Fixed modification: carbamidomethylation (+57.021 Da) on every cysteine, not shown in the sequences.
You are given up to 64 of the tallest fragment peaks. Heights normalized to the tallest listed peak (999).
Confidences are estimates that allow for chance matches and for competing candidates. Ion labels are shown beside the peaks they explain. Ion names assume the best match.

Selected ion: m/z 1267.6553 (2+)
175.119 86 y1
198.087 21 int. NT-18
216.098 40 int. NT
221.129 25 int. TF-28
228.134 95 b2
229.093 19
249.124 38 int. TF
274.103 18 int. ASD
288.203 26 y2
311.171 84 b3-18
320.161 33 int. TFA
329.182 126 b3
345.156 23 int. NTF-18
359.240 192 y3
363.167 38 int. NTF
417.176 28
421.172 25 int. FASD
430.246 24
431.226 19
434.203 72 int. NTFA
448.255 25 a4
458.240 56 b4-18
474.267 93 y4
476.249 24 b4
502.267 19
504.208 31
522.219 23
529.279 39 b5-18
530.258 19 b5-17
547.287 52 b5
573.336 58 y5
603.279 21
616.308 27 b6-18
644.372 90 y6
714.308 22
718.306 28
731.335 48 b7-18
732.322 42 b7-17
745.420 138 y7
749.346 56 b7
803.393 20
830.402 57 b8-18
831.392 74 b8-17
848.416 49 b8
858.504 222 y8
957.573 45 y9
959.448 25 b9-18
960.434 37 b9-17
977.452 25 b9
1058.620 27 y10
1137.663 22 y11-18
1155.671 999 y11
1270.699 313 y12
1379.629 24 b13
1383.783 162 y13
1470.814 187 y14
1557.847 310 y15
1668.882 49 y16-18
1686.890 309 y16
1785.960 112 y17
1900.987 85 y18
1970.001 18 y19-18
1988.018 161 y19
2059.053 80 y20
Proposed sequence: LNTFASDVESSLDPTVLTAVDALR - 99%
Chemical formula: C110H180N28O40; Theoretical neutral mass: 2533.2912 Da; Precursor mass error: +1.9 ppm; Share of listed intensity explained: 95%; Protein match: Purine nucleoside phosphorylase, putative (EHI_200080, C4M7M1); Location: 288-311; Organism: Entamoeba histolytica

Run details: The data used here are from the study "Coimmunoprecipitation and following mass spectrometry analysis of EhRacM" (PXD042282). The biological material was derived from Entamoeba histolytica HM-1:IMSS. Sample details: strain: HM-1:IMSS; material: trophozoites; genotype: empty vector (pEhEx-HA mock); treatment: DSP crosslinking; medium: BIS medium; extract: anti-HA co-immunoprecipitation eluate. The peptides come from proteins digested with trypsin. Instrument for these spectra: Orbitrap Fusion Lumos.